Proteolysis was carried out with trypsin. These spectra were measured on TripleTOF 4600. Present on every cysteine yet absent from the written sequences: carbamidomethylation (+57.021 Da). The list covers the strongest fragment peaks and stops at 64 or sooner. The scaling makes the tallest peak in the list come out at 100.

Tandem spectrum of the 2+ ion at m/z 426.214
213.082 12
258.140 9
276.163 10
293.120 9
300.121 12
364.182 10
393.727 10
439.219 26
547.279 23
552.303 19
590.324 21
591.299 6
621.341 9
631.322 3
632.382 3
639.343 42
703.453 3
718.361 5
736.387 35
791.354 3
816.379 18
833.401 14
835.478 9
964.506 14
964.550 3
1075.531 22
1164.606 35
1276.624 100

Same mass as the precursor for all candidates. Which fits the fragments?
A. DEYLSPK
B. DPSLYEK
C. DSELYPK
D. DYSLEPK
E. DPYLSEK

B
b and y ions that find a matching peak: 1 for A, 5 for B, 1 for C, 1 for D and 2 for E.

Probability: 0.98
Ion assignments: 639.343 (y5); 736.387 (y6); 439.219 (y3); 552.303 (y4); 300.121 (b3)